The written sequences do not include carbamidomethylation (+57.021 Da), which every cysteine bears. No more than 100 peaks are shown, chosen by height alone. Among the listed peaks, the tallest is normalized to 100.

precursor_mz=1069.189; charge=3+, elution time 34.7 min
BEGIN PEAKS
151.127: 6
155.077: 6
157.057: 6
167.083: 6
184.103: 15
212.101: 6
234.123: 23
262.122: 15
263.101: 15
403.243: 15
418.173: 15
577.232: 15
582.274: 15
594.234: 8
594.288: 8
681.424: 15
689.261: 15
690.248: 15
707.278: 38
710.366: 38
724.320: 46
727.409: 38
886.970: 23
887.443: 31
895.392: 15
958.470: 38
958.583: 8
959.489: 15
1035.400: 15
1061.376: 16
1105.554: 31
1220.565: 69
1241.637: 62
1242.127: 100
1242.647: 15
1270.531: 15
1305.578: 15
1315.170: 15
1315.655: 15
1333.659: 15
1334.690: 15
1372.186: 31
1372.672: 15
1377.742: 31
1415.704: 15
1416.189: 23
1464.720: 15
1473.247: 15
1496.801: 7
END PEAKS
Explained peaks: y7+ at 727.41, y8+ at 887.44, y9+ at 958.47, y10+ at 1105.55, y11+ at 1220.57, y12+ at 1333.66, y17++ at 886.97, y23++ at 1241.64, y24++ at 1315.17, y25++ at 1372.19, y26++ at 1415.70, b2+ at 262.12, b5+ at 577.23, b6+ at 724.32, b11+ at 1305.58, y12-H2O+ at 1315.66, b6-NH3+ at 707.28, a2+ at 234.12, internal DF at 263.10, internal PNCPI at 582.27, internal PNCPIK at 710.37
Assignment: NFNSNFPNCPIKPGATILDFACGPGILDR (prob. 90%)
Calculated mass: 3204.5485 Da; Bond coverage: 13 of 28; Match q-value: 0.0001; Residues whose order the peaks leave open: N1-F2, P7-I11, P13-I17, G23-R29

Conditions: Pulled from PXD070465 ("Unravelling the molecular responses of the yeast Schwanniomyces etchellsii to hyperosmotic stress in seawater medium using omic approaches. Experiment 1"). Experimental condition: organism: Schwanniomyces etchellsii; strain: CECT 11406; material: yeast cells. The digest was prepared with trypsin. The peptides were measured on TripleTOF 6600+.